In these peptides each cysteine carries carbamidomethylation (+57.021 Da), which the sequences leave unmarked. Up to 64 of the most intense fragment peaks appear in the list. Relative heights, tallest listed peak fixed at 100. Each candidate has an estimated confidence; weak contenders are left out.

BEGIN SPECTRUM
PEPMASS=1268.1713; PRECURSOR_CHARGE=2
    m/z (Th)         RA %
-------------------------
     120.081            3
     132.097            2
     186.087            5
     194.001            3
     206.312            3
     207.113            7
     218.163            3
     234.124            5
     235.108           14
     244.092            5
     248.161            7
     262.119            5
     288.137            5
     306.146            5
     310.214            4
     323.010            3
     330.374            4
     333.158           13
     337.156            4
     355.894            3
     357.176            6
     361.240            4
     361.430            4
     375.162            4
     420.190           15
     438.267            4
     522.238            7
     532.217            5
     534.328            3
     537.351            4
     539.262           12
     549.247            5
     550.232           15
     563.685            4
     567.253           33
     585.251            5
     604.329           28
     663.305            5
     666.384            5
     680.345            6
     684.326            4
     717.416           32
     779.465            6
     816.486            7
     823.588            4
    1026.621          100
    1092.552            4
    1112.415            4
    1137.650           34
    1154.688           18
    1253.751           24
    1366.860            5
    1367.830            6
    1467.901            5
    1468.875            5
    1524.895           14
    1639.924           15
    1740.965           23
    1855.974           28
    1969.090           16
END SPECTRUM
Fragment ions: {"imm(F)": 120.081, "AN internal": 186.087, "a2": 207.113, "NF-CO internal": 234.124, "b2": 235.108, "NE internal": 244.092, "y2": 248.161, "NF internal": 262.119, "b3-H2O": 288.137, "b3": 306.146, "PLV internal": 310.214, "FAN internal": 333.158, "INE internal": 357.176, "y3": 361.240, "b4": 420.190, "a5": 539.262, "b5-H2O": 549.247, "b5-NH3": 550.232, "b5": 567.253, "y5": 604.329, "b6-NH3": 663.305, "PLVINE internal": 666.384, "b6": 680.345, "y6": 717.416, "y7": 816.486, "y9": 1026.621, "y10-NH3": 1137.650, "y10": 1154.688, "y11": 1253.751, "y13": 1467.901, "y14": 1524.895, "y15": 1639.924, "y16": 1740.965, "y17": 1855.974, "y18": 1969.090}
Call: SFANFIDTN(deam)GTIVQPLVINEITK, very likely
Modifications: deamidation on N9
Formula: C115H183N27O37
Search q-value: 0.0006
From protein: Signal peptidase complex subunit 2 (LOC113493171, A0A7E5VES7)
Protein positions: 150-172
Stretches of unproven order: S1-F2, T11-I12, P15-L16, N19-E20, T22-K23

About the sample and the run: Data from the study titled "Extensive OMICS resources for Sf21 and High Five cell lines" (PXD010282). Species in the dataset: Spodoptera frugiperda and Trichoplusia ni. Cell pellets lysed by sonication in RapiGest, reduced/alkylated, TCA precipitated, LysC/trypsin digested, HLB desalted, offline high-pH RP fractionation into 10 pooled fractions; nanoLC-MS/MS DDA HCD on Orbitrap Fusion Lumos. The sample was digested using trypsin. These are deconvoluted peaks, so an ion of higher charge, the precursor included, can appear at its 1+ m/z.